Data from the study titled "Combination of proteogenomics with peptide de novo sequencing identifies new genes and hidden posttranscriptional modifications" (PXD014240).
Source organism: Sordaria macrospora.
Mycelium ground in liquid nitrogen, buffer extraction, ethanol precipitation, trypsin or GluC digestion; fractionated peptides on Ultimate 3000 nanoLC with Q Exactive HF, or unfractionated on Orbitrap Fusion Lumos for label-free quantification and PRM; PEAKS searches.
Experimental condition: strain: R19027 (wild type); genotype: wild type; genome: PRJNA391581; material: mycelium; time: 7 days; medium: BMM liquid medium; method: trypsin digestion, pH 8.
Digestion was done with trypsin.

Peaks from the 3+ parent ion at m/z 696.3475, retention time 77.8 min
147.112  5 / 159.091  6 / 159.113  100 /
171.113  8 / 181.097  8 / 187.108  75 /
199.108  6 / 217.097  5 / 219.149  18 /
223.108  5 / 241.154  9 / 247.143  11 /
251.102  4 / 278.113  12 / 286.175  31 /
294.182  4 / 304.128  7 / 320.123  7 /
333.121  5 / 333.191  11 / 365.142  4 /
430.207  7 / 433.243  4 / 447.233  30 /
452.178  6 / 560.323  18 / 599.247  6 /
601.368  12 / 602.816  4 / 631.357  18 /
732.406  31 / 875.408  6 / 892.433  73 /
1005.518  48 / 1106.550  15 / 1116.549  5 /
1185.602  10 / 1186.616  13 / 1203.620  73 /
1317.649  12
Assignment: SVVFSSYNPTLC[Carbamidomethyl]TALNWK
Probability correct: 99%
Monoisotopic mass: 2086.0194 Da; Error: +0.6 ppm; Explained intensity: 90%; Bond coverage: 14 of 17; Organism: Sordaria macrospora; Neutral mass: 2086.021 Da
Identified fragments: 159.113 a(2); 187.108 b(2); 892.433 y(7); 1203.620 y(10); 1005.518 y(8); 286.175 b(3); 732.406 y(6); 447.233 y(3); 219.149 internal VF-CO; 560.323 y(4); 631.357 y(5); 1106.550 y(9); 1317.649 y(11); 278.113 internal YN; 247.143 internal VF; 333.191 y(2); 1185.602 y(10)-H2O; 171.113 internal PT-CO; 181.097 internal PT-H2O; 430.207 y(3)-NH3; 159.091 immonium W; 199.108 internal PT; 875.408 y(7)-NH3; 452.178 internal SSYN; 147.112 y(1); 333.121 internal C[Carbamidomethyl]TA; 223.108 internal SY-CO; 433.243 b(4); 365.142 internal SYN; 251.102 internal SY